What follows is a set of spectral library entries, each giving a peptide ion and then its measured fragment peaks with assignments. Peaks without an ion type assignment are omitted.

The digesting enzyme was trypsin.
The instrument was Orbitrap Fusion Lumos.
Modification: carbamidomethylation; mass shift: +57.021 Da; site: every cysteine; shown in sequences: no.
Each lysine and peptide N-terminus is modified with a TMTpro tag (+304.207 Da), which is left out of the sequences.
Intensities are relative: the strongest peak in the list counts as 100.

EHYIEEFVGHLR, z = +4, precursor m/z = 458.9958
110.071|33 immonium H;
120.081|35 immonium F;
136.075|45 immonium Y;
175.119|17 y1+;
195.087|15 internal GH;
213.134|12 y3++;
286.161|48 b2++;
288.202|17 y2+;
308.171|5 internal GHL;
367.693|69 b3++;
372.176|7 internal IEE;
424.235|31 b4++;
425.261|21 y3+;
434.257|51 b1+;
465.257|9 y4-NH3+;
482.282|100 y4+;
488.756|54 b5++;
543.321|8 a2+;
544.271|3 b6-H2O++;
553.277|46 b6++;
571.315|65 b2+;
581.351|33 y5+;
626.817|2 b7++;
706.381|4 a3+;
711.394|2 y6-NH3+;
728.416|14 y6+;
734.379|17 b3+;
839.444|2 y7-H2O+;
847.464|3 b4+;
857.461|11 y7+;
976.510|2 b5+;
986.506|15 y8+;
1099.581|2 y9+
Probability: 0.99

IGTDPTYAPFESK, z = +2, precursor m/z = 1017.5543
305.213|12 tag ion;
390.303|18 a1+;
418.297|36 b1+;
433.206|4 internal PTYA;
451.320|15 y1+;
475.319|10 b2+;
538.350|21 y2+;
548.373|4 a3+;
576.367|10 b3+;
667.393|12 y3+;
673.382|3 b4-H2O+;
691.393|100 b4+;
814.463|3 y4+;
861.493|4 a6+;
871.485|3 b6-H2O+;
889.491|8 b6+;
893.501|5 y5-H2O+;
911.513|91 y5+;
982.548|28 y6+;
1008.543|7 p-H2O++;
1024.558|7 a7+;
1034.547|5 b7-H2O+;
1052.556|15 b7+;
1123.591|26 b8+;
1145.617|7 y7+;
1246.665|2 y8+;
1343.712|49 y9+;
1367.724|3 b10+;
1458.737|4 y10+;
1496.755|4 b11+;
1616.820|8 y12+
Probability: 0.99

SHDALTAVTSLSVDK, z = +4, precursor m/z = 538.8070
305.215|19 tag ion;
322.671|28 b3++;
358.189|52 b4++;
414.730|35 b5++;
451.320|58 y1+;
456.248|100 b6-H2O++;
465.254|45 b6++;
491.767|86 b7-H2O++;
500.773|59 b7++;
550.306|25 b8++;
566.348|77 y2+;
591.824|23 b9-H2O++;
600.831|6 b9++;
601.329|7 b9++ isotope;
635.342|7 b10-H2O++;
644.333|6 b3+;
665.421|15 y3+;
715.365|7 b4+;
752.445|17 y4+;
828.456|13 b5+
Probability: 0.99

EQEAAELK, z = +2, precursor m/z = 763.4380
305.215|22 tag ion;
329.145|3 internal QEA;
406.262|11 a1+;
434.257|62 b1+;
451.320|75 y1+;
534.321|8 a2+;
562.316|26 b2+;
564.404|50 y2+;
663.366|20 a3+;
675.436|7 y3-H2O+;
691.359|55 b3+;
693.447|41 y3+;
754.435|25 p-H2O++;
754.927|16 p-NH3++;
805.438|5 a5+;
833.432|54 b5+;
835.521|37 y5+;
934.484|9 a6+;
944.463|3 b6-H2O+;
946.548|4 y6-H2O+;
962.475|100 b6+;
964.566|18 y6+;
1047.562|7 a7+;
1074.611|6 y7-H2O+;
1075.562|62 b7+;
1092.619|28 y7+
Probability: 0.99

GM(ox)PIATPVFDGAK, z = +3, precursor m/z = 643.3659
298.176|7 internal TPV;
305.214|13 tag ion;
362.235|13 b1+;
445.273|13 b2-CH4SO+;
451.320|74 y1+;
459.223|14 internal PVFD;
509.271|100 b2+;
522.356|17 y2+;
579.378|73 y3+;
655.408|16 b4-CH4SO+;
691.413|10 a4+;
694.405|47 y4+;
719.407|28 b4+;
726.447|14 b5-CH4SO+;
827.495|17 b6-CH4SO+;
841.475|51 y5+;
873.484|13 b6-H2O+;
891.491|35 b6+;
940.540|7 y6+;
1037.596|20 y7+;
1087.619|4 b8+
Probability: 0.99

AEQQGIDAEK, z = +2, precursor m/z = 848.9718
376.251|17 b1+;
451.320|36 y1+;
505.296|18 b2+;
633.352|22 b3+;
651.401|100 y3+;
761.408|18 b4+;
766.427|41 y4+;
818.436|33 b5+;
840.456|17 p-NH3++;
879.504|18 y5+;
903.525|17 a6+;
931.520|39 b6+;
936.531|21 y6+;
1046.547|47 b7+;
1246.633|20 b9+
Probability: 0.99